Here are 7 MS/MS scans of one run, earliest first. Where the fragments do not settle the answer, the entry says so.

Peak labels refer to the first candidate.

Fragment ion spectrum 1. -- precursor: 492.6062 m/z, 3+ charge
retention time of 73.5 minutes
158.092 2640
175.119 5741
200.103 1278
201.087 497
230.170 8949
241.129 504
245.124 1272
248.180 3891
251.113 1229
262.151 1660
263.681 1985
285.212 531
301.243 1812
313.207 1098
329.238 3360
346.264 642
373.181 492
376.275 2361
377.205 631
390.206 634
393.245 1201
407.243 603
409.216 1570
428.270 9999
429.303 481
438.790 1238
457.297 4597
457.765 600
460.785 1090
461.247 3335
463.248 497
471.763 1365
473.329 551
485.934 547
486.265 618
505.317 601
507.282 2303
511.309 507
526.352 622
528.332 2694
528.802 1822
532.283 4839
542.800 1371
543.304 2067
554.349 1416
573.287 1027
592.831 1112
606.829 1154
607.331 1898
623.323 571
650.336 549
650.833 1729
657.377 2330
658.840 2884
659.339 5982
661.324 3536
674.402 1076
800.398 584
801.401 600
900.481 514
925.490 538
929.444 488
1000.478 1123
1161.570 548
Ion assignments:
| m/z | ion |
|---|---|
| 230.170 | tag ion |
| 175.119 | y1 |
| 532.283 | y5 |
| 457.297 | b2 |
| 661.324 | y6 |
| 329.238 | b1 |
| 461.247 | y4 |
| 528.332 | b3 |
| 158.092 | y1-NH3 |
| 657.377 | b4 |
| 507.282 | b7(2+) |
| 543.304 | b8(2+) M+1 |
| 607.331 | b9(2+) M+1 |
| 301.243 | a1 |
| 262.151 | y2 |
| 409.216 | y7(2+) |
| 542.800 | b8(2+) |
| 471.763 | b6(2+) |
| 200.103 | int QA |
| 245.124 | y2-NH3 |
| 606.829 | b9(2+) |
| 1000.478 | y9-NH3 |
| 573.287 | y10(2+) |
| 390.206 | y3 |
| 486.265 | p-NH3(3+) |
| 407.243 | b5(2+) |
| 801.401 | y7-NH3 M+1 |
| 800.398 | y7-NH3 |
| 485.934 | p-H2O(3+) |
| 925.490 | b6-NH3 |
| 511.309 | b3-NH3 |
| 201.087 | int AE |
| 463.248 | b6-NH3(2+) |
| 373.181 | y3-NH3 |
| 929.444 | y8-NH3 |
| 429.303 | a2 |
Candidate: [+229.1629]-VQAEREAAQSR selected as M+2
Probability: 0.99
Calculated monoisotopic mass: 1472.7898 Da

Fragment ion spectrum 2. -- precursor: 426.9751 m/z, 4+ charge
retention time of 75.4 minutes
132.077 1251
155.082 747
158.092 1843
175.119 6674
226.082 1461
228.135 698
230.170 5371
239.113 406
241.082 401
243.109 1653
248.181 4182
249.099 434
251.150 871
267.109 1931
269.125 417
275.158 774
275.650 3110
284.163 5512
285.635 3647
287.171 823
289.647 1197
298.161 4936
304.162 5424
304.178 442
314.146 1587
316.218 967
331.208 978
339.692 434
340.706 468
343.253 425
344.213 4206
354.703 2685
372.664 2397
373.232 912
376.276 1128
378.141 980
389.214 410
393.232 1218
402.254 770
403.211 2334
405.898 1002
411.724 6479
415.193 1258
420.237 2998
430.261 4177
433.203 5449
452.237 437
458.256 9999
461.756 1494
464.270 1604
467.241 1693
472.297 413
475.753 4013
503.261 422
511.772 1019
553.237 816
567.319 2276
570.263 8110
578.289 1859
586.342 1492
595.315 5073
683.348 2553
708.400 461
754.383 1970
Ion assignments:
| m/z | ion |
|---|---|
| 458.256 | b2 |
| 570.263 | y4 |
| 175.119 | y1 |
| 411.724 | b5(2+) |
| 433.203 | y3 |
| 304.162 | y2 |
| 230.170 | tag ion |
| 595.315 | b3 |
| 298.161 | b3(2+) |
| 344.213 | b1 |
| 430.261 | a2 |
| 475.753 | b6(2+) |
| 285.635 | y4(2+) |
| 354.703 | b4(2+) |
| 683.348 | y5 |
| 403.211 | b5-NH3(2+) |
| 567.319 | a3 |
| 754.383 | y6 |
| 267.109 | int HE |
| 578.289 | b3-NH3 |
| 158.092 | y1-NH3 |
| 467.241 | b6-NH3(2+) |
| 243.109 | int NQ |
| 314.146 | int NQA |
| 415.193 | y3-H2O |
| 289.647 | b3-NH3(2+) |
| 316.218 | a1 |
| 251.150 | int HL |
| 553.237 | y4-NH3 |
| 228.135 | int LN |
| 708.400 | b4 |
| 249.099 | int HE-H2O |
| 239.113 | int HE-CO |
Candidate: [+229.1629]-NNHLNQAIHEER selected as M+1
Probability: 0.99
Calculated monoisotopic mass: 1702.8702 Da

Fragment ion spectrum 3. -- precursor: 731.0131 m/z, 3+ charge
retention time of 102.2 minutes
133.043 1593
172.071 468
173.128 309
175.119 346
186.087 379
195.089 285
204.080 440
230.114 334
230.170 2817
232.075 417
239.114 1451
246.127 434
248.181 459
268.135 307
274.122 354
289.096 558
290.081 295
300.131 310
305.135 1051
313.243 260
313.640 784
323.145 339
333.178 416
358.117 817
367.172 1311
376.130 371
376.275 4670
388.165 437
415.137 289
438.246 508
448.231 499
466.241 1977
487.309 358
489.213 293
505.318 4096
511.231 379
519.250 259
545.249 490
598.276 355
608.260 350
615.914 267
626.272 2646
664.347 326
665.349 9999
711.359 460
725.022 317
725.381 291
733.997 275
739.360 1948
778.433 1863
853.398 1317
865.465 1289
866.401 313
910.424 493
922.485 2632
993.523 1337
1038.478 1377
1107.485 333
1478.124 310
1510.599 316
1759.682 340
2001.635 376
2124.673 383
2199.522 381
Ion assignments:
| m/z | ion |
|---|---|
| 665.349 | y3 |
| 376.275 | y1 |
| 505.318 | y2 |
| 230.170 | tag ion |
| 626.272 | b5 |
| 922.485 | y6 |
| 466.241 | b4 |
| 739.360 | b6 |
| 778.433 | y4 |
| 133.043 | C(cam) immonium |
| 239.114 | b2 |
| 1038.478 | b9 |
| 993.523 | y7 |
| 853.398 | b7 |
| 367.172 | b3 |
| 865.465 | y5 |
| 313.640 | b5(2+) |
| 289.096 | int QC[+57.0215] |
| 438.246 | a4 |
| 448.231 | b4-H2O |
| 910.424 | b8 |
| 172.071 | int NG |
| 711.359 | a6 |
| 204.080 | int C[+57.0215]A-CO |
| 388.165 | int QVC[+57.0215] |
| 246.127 | int C[+57.0215]I-CO |
| 232.075 | int C[+57.0215]A |
| 333.178 | y3(2+) |
| 511.231 | b9-NH3(2+) |
| 186.087 | int GQ |
| 376.130 | int C[+57.0215]AGS |
| 487.309 | y2-H2O |
| 598.276 | a5 |
| 274.122 | int C[+57.0215]I |
| 608.260 | b5-H2O |
| 230.114 | int TQ |
| 300.131 | int NGQ |
| 290.081 | int C[+57.0215]E |
| 489.213 | int TQVC[+57.0215] |
Candidate: HTQVC[+57.0215]INGQC[+57.0215]AGSIC[+57.0215]EK[+229.1629]
Probability: 0.99
Calculated monoisotopic mass: 2190.0183 Da

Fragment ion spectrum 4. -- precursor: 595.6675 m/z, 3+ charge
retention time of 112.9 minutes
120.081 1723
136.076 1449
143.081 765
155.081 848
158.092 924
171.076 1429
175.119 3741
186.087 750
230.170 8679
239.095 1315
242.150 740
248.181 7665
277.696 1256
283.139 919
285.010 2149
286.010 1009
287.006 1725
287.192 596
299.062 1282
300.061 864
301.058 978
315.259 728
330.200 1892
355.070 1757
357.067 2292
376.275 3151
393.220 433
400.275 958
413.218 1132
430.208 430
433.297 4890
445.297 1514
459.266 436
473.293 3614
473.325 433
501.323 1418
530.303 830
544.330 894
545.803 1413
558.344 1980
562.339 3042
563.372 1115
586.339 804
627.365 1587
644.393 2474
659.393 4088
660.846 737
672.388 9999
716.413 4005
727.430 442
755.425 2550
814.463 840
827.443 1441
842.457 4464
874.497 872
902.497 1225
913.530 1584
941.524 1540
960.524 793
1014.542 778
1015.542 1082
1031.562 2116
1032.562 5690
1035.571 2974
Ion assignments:
| m/z | ion |
|---|---|
| 672.388 | b5 |
| 230.170 | tag ion |
| 433.297 | y2 |
| 842.457 | b7 |
| 659.393 | y4 |
| 716.413 | y5 |
| 376.275 | y1 |
| 562.339 | y3 |
| 644.393 | a5 |
| 558.344 | b4 |
| 330.200 | y4(2+) |
| 913.530 | a8 |
| 941.524 | b8 |
| 827.443 | y6-NH3 |
| 501.323 | b3 |
| 400.275 | b2 |
| 283.139 | int QGP |
| 544.330 | y3-H2O |
| 814.463 | a7 |
| 287.192 | b1 |
| 473.325 | a3 |
Candidate: [+229.1629]-GLTGNP[+15.9949]GVQGPEGK[+229.1629]
Probability: 0.75
Other possibilities: something else (0.25)

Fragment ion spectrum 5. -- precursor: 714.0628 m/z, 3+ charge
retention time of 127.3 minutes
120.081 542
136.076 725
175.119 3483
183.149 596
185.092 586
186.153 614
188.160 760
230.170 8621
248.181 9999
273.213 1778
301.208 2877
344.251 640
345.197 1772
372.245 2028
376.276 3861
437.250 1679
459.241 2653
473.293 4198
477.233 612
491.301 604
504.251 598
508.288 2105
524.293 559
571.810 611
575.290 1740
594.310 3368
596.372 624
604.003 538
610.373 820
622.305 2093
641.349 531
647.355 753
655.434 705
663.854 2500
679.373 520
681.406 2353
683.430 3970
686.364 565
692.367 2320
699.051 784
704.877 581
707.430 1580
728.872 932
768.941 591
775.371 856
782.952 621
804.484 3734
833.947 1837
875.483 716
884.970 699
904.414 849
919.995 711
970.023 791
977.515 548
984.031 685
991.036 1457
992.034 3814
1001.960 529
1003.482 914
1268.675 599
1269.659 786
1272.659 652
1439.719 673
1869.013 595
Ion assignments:
| m/z | ion |
|---|---|
| 230.170 | tag ion |
| 473.293 | b3 |
| 683.430 | b5 |
| 175.119 | y1 |
| 301.208 | b1 |
| 372.245 | b2 |
| 833.947 | y17(2+) |
| 273.213 | a1 |
| 575.290 | y7 |
| 1003.482 | y11 |
| 775.371 | y9 |
| 904.414 | y10 |
| 875.483 | b16(2+) |
| 919.995 | y19(2+) |
| 655.434 | a5 |
| 1439.719 | y15-NH3 |
| 1272.659 | y13 |
| 344.251 | a2 |
| 782.952 | b13(2+) |
| 504.251 | y6 |
Candidate: [+229.1629]-AATPLPSLRVEAEAGGSGAR selected as M+1
Probability: 0.99
Calculated monoisotopic mass: 2138.1647 Da

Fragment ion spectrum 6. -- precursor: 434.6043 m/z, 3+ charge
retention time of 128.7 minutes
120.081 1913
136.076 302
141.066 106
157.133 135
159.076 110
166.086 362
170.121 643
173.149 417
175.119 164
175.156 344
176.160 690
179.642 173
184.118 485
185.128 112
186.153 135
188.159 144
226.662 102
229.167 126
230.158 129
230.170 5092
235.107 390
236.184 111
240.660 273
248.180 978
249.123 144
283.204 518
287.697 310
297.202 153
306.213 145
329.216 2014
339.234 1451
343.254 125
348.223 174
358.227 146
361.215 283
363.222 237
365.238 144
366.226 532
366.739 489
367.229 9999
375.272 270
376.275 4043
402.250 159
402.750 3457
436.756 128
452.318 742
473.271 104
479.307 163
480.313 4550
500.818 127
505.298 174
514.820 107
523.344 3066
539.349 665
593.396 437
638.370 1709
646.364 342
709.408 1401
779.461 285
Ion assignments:
| m/z | ion |
|---|---|
| 367.229 | b1 |
| 230.170 | tag ion |
| 480.313 | b2 |
| 376.275 | y1 |
| 523.344 | y2 |
| 120.081 | F immonium |
| 638.370 | y3 |
| 339.234 | a1 |
| 709.408 | y4 |
| 452.318 | a2 |
| 184.118 | b1(2+) |
| 593.396 | b3 |
| 779.461 | b5 |
| 240.660 | b2(2+) |
| 297.202 | b3(2+) |
| 157.133 | int LA-CO |
| 185.128 | int LA |
Candidate: [+229.1629]-HILAN[+0.9840]FK[+229.1629]
Probability: 0.99
Calculated monoisotopic mass: 1300.7909 Da

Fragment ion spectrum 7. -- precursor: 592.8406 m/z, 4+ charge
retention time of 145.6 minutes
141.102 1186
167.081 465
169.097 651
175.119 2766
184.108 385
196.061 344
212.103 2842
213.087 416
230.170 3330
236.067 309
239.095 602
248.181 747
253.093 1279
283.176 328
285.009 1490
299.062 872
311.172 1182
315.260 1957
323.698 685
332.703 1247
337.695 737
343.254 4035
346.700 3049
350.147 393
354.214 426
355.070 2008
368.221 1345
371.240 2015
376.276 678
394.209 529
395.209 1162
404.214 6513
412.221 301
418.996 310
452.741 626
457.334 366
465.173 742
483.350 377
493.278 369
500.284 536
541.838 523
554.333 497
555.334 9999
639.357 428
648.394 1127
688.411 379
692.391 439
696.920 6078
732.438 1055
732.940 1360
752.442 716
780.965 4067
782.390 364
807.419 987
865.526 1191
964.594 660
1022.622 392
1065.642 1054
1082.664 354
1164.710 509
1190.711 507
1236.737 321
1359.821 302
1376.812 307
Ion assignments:
| m/z | ion |
|---|---|
| 555.334 | b3 |
| 404.214 | b5(2+) |
| 696.920 | y12(2+) |
| 780.965 | y14(2+) |
| 343.254 | b1 |
| 230.170 | tag ion |
| 346.700 | b4(2+) |
| 212.103 | int PN |
| 175.119 | y1 |
| 371.240 | y3 |
| 315.260 | a1 |
| 732.940 | y13(2+) M+1 |
| 253.093 | int DH |
| 865.526 | y7-NH3 |
| 141.102 | int PA-CO |
| 311.172 | int PNV |
| 395.209 | b5-H2O(2+) |
| 648.394 | y11(2+) |
| 732.438 | y13(2+) |
| 1065.642 | y9-NH3 |
| 807.419 | b5 |
| 465.173 | int PDHD |
| 337.695 | b4-H2O(2+) |
| 752.442 | y6-NH3 |
| 964.594 | y8-NH3 |
| 169.097 | int PA |
| 452.741 | b6(2+) |
| 500.284 | y4 |
| 541.838 | y9(2+) |
| 1164.710 | y10-NH3 |
| 692.391 | b4 |
| 639.357 | y5-NH3 |
| 354.214 | y3-NH3 |
| 213.087 | int PD |
| 350.147 | int PDH |
| 184.108 | int PN-CO |
| 688.411 | y12-NH3(2+) |
| 1082.664 | y9 |
| 412.221 | int PNVT |
Candidate: [+229.1629]-IPDHDPAPNVTVLLREPVR selected as M+1
Probability: 0.99
Calculated monoisotopic mass: 2366.3273 Da

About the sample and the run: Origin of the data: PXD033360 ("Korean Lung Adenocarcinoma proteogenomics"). This one is from Homo sapiens. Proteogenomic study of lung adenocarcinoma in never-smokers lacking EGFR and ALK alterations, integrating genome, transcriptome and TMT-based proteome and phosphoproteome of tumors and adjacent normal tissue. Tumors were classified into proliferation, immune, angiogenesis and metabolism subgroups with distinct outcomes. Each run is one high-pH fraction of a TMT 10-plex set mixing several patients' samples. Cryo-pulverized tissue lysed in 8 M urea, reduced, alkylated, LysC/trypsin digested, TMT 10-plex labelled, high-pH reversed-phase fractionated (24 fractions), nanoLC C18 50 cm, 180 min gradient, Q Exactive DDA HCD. The sample: material: lung tissue; clinical group: never-smoker lung adenocarcinoma without EGFR or ALK alteration; extract: tryptic peptides, high-pH reversed-phase fraction, global proteome; fraction: 18. Protease used: trypsin. MS/MS on Q Exactive, fragmentation by HCD.